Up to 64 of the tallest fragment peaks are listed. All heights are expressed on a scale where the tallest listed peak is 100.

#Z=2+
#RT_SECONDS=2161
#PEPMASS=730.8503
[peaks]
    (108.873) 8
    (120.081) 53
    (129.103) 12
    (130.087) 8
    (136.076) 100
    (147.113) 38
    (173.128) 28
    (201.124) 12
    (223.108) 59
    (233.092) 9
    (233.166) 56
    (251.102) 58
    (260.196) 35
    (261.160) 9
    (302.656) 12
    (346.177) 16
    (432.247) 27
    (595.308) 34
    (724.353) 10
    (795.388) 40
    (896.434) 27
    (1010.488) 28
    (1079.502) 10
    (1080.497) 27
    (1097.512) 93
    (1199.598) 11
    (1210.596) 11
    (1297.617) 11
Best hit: YSISNTAEYGDIK
Confidence in the match: firm
Elemental formula: C64H97N15O24 | Calculated monoisotopic mass: 1459.6831 Da | Mass error: +2.0 ppm | Share of listed intensity explained: 82% | Backbone bonds with an ion: 11 of 12 | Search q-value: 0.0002 | Order not shown by the fragments: G10-D11
Matched peaks:
m/z 129.103: y1-18
m/z 130.087: y1-17
m/z 136.076: imm(Y)
m/z 147.113: y1
m/z 173.128: int(SI-28)
m/z 201.124: int(SI)
m/z 223.108: a2
m/z 233.092: b2-18
m/z 251.102: b2
m/z 260.196: y2
m/z 346.177: b3-18
m/z 432.247: y4
m/z 595.308: y5
m/z 724.353: y6
m/z 795.388: y7
m/z 896.434: y8
m/z 1010.488: y9
m/z 1079.502: y10-18
m/z 1080.497: y10-17
m/z 1097.512: y10
m/z 1210.596: y11
m/z 1297.617: y12

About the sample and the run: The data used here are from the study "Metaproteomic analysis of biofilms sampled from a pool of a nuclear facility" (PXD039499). The sample: organism: biofilm bacterial community (Sphingomonas, Caulobacter, Acidovorax); material: biofilm scraped from pool wall; setting: storage pool for radioactive materials in a nuclear facility. The protease here was trypsin. The spectra were recorded on Q Exactive HF.